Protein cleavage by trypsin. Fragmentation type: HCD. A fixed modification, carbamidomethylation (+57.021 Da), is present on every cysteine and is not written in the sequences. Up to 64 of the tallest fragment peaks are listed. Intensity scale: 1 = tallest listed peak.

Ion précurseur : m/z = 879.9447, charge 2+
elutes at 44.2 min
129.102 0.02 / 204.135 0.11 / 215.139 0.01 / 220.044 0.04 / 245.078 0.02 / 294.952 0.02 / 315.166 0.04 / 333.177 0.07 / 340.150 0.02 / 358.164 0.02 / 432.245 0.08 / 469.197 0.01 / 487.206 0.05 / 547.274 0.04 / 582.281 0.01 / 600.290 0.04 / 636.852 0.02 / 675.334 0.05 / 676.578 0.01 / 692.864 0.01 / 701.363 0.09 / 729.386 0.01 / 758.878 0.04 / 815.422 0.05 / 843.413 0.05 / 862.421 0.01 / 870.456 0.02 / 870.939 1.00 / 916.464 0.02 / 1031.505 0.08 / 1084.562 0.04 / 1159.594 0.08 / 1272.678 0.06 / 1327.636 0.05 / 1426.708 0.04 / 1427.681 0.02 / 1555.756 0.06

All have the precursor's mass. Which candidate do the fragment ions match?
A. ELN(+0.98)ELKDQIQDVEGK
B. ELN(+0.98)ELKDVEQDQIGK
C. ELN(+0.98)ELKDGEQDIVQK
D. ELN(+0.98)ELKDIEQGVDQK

Candidate A, ELN(+0.98)ELKDQIQDVEGK.

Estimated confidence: 99%
Peaks accounted for:
parent-18^2+: 870.94
y2: 204.14
y12^2+: 701.36
y9: 1031.51
y4: 432.25
y10: 1159.59
y3: 333.18
y11: 1272.68
b13: 1555.76
y6: 675.33
b7: 843.41
b4: 487.21
y14^2+: 815.42
b11: 1327.64
y3-18: 315.17
y13^2+: 758.88
b5: 600.29
b12: 1426.71
y5: 547.27
b9: 1084.56
y1-18: 129.10
y8: 916.46
internal N(+0.98)E: 245.08
b3-18: 340.15
b3: 358.16
y11^2+: 636.85
b4-18: 469.20
b5-18: 582.28
a2: 215.14
y12-17^2+: 692.86